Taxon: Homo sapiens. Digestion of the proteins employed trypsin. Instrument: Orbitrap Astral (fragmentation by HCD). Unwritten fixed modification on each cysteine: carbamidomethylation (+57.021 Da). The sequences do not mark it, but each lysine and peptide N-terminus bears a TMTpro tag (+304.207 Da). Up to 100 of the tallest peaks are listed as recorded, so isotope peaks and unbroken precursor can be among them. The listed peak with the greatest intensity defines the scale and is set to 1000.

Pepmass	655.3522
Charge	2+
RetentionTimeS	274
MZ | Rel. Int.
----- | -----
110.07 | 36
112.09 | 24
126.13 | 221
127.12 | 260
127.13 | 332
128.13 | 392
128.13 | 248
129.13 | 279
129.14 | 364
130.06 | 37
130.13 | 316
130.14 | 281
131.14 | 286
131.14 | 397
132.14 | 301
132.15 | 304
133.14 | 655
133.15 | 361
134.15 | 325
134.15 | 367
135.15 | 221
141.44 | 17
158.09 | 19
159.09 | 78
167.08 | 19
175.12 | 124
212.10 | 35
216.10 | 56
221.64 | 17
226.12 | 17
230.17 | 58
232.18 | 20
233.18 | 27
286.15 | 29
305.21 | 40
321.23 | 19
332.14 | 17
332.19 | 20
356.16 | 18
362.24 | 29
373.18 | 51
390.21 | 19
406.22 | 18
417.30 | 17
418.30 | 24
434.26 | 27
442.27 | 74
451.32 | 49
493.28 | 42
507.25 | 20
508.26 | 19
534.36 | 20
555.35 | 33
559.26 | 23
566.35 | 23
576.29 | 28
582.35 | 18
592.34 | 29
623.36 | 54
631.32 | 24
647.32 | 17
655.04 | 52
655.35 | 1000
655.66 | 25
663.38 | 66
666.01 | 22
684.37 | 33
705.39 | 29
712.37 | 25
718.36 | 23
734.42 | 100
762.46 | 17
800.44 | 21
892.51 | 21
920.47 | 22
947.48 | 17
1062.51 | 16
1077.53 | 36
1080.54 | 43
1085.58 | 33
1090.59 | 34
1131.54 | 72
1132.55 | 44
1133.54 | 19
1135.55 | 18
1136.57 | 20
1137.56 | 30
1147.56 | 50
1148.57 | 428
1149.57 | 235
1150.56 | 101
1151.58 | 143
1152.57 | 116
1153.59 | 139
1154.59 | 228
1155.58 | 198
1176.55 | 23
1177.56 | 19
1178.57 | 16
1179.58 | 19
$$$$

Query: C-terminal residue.
R (arginine).

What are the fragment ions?
112.09 = immonium R-NH3, 126.13 = reporter ion, 127.12 = reporter ion, 127.13 = reporter ion, 128.13 = reporter ion, 128.13 = reporter ion, 129.13 = reporter ion, 129.14 = reporter ion, 130.13 = reporter ion, 130.14 = reporter ion, 131.14 = reporter ion, 131.14 = reporter ion, 132.14 = reporter ion, 132.15 = reporter ion, 133.14 = reporter ion, 133.15 = reporter ion, 134.15 = reporter ion, 134.15 = reporter ion, 135.15 = reporter ion, 158.09 = y(1)-NH3, 159.09 = immonium W, 175.12 = y(1), 286.15 = y(2)-NH3, 305.21 = cleaved tag, 362.24 = b(1), 373.18 = y(3)-NH3, 390.21 = y(3), 493.28 = b(2), 559.26 = y(4)-NH3, 576.29 = y(4), 592.34 = b(3), 647.32 = y(5), 655.35 = prec++, 663.38 = b(4), 718.36 = y(6), 734.42 = b(5)

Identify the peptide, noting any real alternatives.
GMVAAWSQR
ID confidence: 99%

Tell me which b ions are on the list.
b1, b2, b3, b4 and b5.

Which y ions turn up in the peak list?
y1, y3, y4, y5 and y6.

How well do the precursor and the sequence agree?
m/z calculated: 655.3539. Resulting error: -2.7 ppm.